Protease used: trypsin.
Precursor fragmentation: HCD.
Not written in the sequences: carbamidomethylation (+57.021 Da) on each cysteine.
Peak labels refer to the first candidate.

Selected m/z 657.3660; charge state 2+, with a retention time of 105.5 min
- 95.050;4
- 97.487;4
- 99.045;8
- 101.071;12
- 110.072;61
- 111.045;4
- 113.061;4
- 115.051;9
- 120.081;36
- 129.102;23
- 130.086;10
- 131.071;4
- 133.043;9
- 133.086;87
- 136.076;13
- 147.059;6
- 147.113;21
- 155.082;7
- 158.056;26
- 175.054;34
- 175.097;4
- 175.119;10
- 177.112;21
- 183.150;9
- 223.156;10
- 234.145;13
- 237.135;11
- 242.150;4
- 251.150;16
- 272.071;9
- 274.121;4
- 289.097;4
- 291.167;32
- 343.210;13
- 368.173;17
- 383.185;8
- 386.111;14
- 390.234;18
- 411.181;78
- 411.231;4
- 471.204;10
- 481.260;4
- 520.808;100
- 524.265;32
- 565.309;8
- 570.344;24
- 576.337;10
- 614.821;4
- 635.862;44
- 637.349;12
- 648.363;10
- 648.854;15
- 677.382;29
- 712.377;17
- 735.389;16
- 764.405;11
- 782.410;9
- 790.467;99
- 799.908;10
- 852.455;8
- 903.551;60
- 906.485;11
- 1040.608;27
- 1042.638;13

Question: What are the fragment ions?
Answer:
H immonium 110.072
y1-H2O 129.102
y1-NH3 130.086
a1 147.059
y1 147.113
b1 175.054
internal HI-CO 223.156
y2 234.145
internal VH 237.135
internal HI 251.150
b2 274.121
y3 291.167
a3 383.185
y4 390.234
b3 411.181
y10^2+ 520.808
b4 524.265
y11^2+ 570.344
y6 576.337
b5 637.349
prec-H2O^2+ 648.363
prec-NH3^2+ 648.854
y7 677.382
y8 790.467
y9 903.551
b8-H2O 906.485
y10 1040.608

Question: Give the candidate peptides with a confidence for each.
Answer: [+43.0058]-MVHILTSVVGSK, high

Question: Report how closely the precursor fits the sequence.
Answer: Error +0.1 ppm vs. calculated m/z 657.3659.